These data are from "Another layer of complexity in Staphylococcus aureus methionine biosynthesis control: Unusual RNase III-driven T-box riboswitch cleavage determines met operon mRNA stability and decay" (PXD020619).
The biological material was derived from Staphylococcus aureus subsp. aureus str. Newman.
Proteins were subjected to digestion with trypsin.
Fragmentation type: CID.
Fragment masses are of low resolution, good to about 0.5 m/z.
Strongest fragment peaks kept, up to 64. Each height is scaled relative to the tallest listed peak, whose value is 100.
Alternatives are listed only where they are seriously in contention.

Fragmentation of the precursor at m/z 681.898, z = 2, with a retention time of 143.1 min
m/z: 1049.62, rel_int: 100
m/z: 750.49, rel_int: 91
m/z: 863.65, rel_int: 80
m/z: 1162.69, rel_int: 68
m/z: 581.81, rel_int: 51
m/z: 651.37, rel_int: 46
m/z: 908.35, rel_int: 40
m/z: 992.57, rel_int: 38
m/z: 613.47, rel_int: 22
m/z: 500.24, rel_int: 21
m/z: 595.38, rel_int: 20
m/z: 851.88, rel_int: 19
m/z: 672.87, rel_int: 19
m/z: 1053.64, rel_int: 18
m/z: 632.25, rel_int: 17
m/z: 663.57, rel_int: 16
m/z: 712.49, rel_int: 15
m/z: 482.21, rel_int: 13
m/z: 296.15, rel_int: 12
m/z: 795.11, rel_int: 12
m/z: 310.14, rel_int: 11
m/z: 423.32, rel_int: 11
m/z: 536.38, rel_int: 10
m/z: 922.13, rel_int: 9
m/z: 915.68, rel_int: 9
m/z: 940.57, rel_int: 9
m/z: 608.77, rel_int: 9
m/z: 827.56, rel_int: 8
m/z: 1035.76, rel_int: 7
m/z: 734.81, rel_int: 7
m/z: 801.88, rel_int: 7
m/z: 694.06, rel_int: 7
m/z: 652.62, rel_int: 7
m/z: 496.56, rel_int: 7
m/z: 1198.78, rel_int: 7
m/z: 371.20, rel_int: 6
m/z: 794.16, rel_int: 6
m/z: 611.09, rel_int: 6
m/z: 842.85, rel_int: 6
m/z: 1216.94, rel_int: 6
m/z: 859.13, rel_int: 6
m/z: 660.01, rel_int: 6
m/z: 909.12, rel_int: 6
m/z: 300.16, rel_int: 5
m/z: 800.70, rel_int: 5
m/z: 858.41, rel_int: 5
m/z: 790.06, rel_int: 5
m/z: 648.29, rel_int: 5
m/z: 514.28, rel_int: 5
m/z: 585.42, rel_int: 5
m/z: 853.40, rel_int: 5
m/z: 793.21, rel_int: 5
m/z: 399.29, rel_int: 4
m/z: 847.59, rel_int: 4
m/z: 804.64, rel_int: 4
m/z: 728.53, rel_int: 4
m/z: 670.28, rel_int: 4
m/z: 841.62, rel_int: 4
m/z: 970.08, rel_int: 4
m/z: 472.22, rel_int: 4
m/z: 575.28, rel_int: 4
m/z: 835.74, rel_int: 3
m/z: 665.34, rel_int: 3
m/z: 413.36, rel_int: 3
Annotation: 310.14 y(2) +YK; 423.32 y(3) +L; 536.38 y(4) +L; 651.37 y(5) +D; 750.49 y(6) +V; 863.65 y(7) +I; 992.57 y(8) +E; 1049.62 y(9) +G; 1162.69 y(10) +L; 581.81 y(10) 2+; 632.25 y(11) 2+ +T; 371.20 b(4); 500.24 b(5) +E; 613.47 b(6) +I; 712.49 b(7) +V; 827.56 b(8) +D; 940.57 b(9) +L; 1053.64 b(10) +L; 296.15 b(3)-H2O; 482.21 b(5)-H2O; 595.38 b(6)-H2O; 1035.76 b(10)-H2O; 1198.78 b(11)-H2O; 472.22 a(5); 585.42 a(6); 672.87 precursor-H2O 2+
Top candidate: VTLGEIVDLLYK (0.99)
Molecular formula: C64H107N13O19
Calculated monoisotopic mass: 1361.7806 Da
Bond coverage: 10 of 11
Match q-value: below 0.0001
Taxon: Staphylococcus aureus
Order not fixed by the main ion series: Y11-K12